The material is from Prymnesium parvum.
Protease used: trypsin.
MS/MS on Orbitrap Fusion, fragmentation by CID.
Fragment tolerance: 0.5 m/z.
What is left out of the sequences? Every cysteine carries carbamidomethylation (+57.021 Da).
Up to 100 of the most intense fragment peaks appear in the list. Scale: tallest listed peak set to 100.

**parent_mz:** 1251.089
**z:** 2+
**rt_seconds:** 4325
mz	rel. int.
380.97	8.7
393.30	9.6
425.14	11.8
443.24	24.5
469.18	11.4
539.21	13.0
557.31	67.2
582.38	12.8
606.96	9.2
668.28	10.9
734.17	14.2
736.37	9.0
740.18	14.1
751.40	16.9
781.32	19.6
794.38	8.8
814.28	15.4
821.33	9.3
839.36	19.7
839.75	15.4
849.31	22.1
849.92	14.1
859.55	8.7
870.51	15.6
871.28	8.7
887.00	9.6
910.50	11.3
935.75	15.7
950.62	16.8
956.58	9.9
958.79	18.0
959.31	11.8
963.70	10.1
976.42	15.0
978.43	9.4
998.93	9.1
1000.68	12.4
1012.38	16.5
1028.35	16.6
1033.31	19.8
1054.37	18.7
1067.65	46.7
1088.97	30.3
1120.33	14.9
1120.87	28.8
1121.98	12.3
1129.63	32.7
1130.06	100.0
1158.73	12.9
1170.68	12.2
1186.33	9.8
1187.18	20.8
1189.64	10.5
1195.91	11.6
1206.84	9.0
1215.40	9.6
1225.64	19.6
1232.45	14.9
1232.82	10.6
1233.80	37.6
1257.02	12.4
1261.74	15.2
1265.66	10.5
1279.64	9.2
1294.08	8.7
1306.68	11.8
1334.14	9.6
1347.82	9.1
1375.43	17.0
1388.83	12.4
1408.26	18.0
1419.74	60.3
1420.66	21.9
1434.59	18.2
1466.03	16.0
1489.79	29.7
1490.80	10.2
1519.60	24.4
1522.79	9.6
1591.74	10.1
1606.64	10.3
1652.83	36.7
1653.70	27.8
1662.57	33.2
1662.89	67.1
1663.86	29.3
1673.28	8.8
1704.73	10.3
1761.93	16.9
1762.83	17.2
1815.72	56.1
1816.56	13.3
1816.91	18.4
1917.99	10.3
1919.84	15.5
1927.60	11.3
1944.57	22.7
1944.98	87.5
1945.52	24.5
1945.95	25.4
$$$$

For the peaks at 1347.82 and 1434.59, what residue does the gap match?
The step is 86.77; serine (S) has residue mass 87.03 and matches it.

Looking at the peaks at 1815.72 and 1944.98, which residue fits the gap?
Measured gap 129.26 versus residue mass 129.04: a match to glutamate (E).

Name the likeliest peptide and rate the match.
KPEGGLSAVGGNSAYTYYEPTDPK, near certain

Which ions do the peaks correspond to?
443.24 [y4-17], 469.18 [b5], 557.31 [y5], 582.38 [b6], 668.28 [y6-18], 821.33 [b9-18], 839.36 [b9], 849.31 [y7], 1012.38 [y8], 1067.65 [b12], 1129.63 [b22^2 or y22-18^2], 1187.18 [y23^2], 1225.64 [b14], 1347.82 [y11], 1388.83 [b15], 1434.59 [y12], 1489.79 [b16], 1490.80 [b16 isotope], 1652.83 [b17], 1653.70 [b17 isotope], 1662.89 [y15], 1663.86 [y15 isotope], 1761.93 [y16], 1762.83 [y16 isotope], 1815.72 [b18], 1816.56 [b18 isotope], 1919.84 [y18], 1944.98 [b19]

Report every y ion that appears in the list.
y5, y7, y8, y11, y12, y15, y16, y18 and y23.